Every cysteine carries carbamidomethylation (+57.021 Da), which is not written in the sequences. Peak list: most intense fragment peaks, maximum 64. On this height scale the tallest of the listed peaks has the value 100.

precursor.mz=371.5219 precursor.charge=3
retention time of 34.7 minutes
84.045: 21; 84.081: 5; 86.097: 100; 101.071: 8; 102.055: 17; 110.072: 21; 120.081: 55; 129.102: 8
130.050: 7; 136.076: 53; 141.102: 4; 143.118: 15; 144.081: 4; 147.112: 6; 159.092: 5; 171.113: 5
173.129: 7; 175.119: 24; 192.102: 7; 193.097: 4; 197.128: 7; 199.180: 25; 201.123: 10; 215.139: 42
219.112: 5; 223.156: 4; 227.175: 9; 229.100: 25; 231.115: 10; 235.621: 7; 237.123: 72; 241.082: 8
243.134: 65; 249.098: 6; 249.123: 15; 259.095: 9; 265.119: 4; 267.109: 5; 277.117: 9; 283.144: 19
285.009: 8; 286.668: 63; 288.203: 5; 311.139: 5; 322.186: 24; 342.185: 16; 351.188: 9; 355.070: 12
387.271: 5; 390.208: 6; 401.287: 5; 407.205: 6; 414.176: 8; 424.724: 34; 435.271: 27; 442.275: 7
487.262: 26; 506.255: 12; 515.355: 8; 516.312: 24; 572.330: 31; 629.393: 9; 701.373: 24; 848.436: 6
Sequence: TYFEHIFR, probability 0.99
Modified residues: none | Calculated mass: 1111.5451 Da | From protein: Vitellogenin domain-containing protein (PSYICH_LOCUS4632, A0A9P0G871) | Position in protein: 544-551 | Species: Psylliodes chrysocephalus | Residues whose order the peaks leave open: none
Annotation: 84.05: imm. E-H2O, 86.10: imm. L/I, 102.06: imm. E, 110.07: imm. H, 120.08: imm. F, 136.08: imm. Y, 175.12: y1, 237.12: a2, 249.10: EH-H2O internal, 249.12: FE-CO internal, 265.12: b2, 267.11: EH internal, 277.12: FE internal, 283.14: YF-CO internal, 286.67: y4^2+, 311.14: YF internal, 322.19: y2, 342.19: y5-H2O^2+, 351.19: y5^2+, 414.18: FEH internal, 424.72: y6^2+, 435.27: y3, 506.26: y7^2+, 572.33: y4, 701.37: y5, 848.44: y6

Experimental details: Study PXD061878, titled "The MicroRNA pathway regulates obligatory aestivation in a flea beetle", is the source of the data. The sample was obtained from Psylliodes chrysocephalus. Sample details: material: whole body, adult females (pool of 4). Proteins were digested with trypsin. The fragmentation method was HCD, and the measurements were made on Q Exactive.